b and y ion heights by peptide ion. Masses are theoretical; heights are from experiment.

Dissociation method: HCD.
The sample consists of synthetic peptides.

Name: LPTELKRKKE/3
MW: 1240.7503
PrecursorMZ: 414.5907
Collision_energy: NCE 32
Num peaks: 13
148.060 3 y1
211.144 2 b2
276.155 3 y2
401.269 6 y6 2+
441.234 2 b4
465.790 8 y7 2+
516.314 51 y8 2+
560.352 3 y4
564.840 100 y9 2+
688.446 3 y5
801.531 4 y6
930.573 3 y7
1031.621 3 y8

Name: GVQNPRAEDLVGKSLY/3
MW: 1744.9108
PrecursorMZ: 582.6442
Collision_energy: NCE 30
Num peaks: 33
157.097 52 b2
182.081 61 y1
285.156 29 b3
295.165 8 y2
333.695 11 y6 2+
382.197 5 y3
390.237 2 y7 2+
399.199 9 b4
426.720 1 b8 2+
484.233 5 b9 2+
510.292 10 y4
512.271 3 y9 2+
540.775 10 b10 2+
567.314 87 y5
590.309 1 b11 2+
625.841 7 y11 2+
652.353 2 b6
666.382 39 y6
674.367 100 y12 2+
682.868 9 b13 2+
723.390 3 b7
726.384 6 b14 2+
731.388 85 y13 2+
779.466 8 y7
782.926 7 b15 2+
795.418 94 y14 2+
852.432 3 b8
894.493 4 y8
967.459 17 b9
1023.536 13 y9
1080.543 21 b10
1094.573 1 y10
1179.612 2 b11

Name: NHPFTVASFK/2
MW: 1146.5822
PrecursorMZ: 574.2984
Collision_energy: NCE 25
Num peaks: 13
147.113 3 y1
252.109 87 b2
294.181 2 y2
349.162 1 b3
381.213 2 y3
448.747 5 y8 2+
452.250 2 y4
517.277 8 y9 2+
652.366 2 y6
767.383 1 b7
799.435 3 y7
854.416 2 b8
896.488 100 y8

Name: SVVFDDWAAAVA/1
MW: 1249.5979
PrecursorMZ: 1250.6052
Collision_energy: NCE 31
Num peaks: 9
187.108 65 b2
286.176 100 b3
433.245 25 b4
548.271 17 b5
663.298 78 b6
849.378 47 b7
920.415 64 b8
991.452 52 b9
1062.489 33 b10

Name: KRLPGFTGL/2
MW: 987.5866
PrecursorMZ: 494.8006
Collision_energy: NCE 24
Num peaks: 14
132.102 16 y1
189.123 33 y2
285.203 9 b2
290.171 38 y3
398.287 19 b3
400.742 100 b7 2+
429.253 84 b8 2+
552.362 9 b5
591.314 22 y6
699.430 73 b6
704.398 12 y7
800.478 31 b7
857.499 20 b8
860.499 14 y8